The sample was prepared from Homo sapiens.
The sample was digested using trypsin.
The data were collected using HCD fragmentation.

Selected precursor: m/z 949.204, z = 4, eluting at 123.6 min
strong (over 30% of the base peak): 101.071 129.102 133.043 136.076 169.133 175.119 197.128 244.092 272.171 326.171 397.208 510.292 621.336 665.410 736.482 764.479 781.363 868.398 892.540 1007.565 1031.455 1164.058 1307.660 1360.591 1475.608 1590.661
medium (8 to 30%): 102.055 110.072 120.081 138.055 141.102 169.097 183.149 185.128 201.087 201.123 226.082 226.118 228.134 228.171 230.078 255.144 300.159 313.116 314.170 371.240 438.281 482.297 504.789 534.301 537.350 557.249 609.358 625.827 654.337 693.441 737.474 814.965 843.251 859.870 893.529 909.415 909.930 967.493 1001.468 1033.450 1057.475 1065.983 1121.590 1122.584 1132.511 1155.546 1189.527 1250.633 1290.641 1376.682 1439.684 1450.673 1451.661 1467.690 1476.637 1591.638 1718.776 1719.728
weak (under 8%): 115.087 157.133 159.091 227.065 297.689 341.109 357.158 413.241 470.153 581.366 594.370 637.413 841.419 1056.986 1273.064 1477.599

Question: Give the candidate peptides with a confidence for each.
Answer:
* APLRVQVQDNEGC(cam)PVEALVKDN(deam)GNGTYSC(cam)SYVPR 0.90
* APLRVQVQDNEGC(cam)PVEALVKDNGN(deam)GTYSC(cam)SYVPR 0.10

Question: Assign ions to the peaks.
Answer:
175.119  y1
272.171  y2
371.240  y3
534.301  y4
621.336  y5
781.363  y6
868.398  y7
1031.455  y8
1132.511  y9
1189.527  y10
1360.591  y12
1475.608  y13
1590.661  y14
859.870  y15++
909.415  y16++
1001.468  y18++
1065.983  y19++
1164.058  y21++
1451.661  y26++
169.097  b2
438.281  b4
537.350  b5
665.410  b6
764.479  b7
892.540  b8
1007.565  b9
1121.590  b10
1250.633  b11
625.827  b11++
1307.660  b12
654.337  b12++
1467.690  b13
255.144  y2-NH3
1056.986  y19-H2O++
1057.475  y19-NH3++
1155.546  y21-NH3++
1290.641  b12-NH3
1450.673  b13-NH3
141.102  a2
637.413  a6
736.482  a7
157.133  internal AL-CO
169.133  internal PV-CO
185.128  internal AL
197.128  internal PV
201.087  internal EA
228.134  internal VQ
228.171  internal VK
230.078  internal DN
244.092  internal QD
314.170  internal EAL
326.171  internal PVE
357.158  internal C(cam)PV
397.208  internal PVEA
413.241  internal VEAL
510.292  internal PVEAL
594.370  internal PLRVQ
609.358  internal PVEALV
693.441  internal PLRVQV
101.071  immonium Q
102.055  immonium E
133.043  immonium C(cam)
136.076  immonium Y
1122.584  b10 M+1

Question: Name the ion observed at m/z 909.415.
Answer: The ion y16++ accounts for m/z 909.415: the last 16 residues (VKDNGNGTYSCSYVPR), charge 2+.

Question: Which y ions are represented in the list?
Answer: y1, y2, y3, y4, y5, y6, y7, y8, y9, y10, y12, y13, y14, y15, y16, y18, y19, y21 and y26.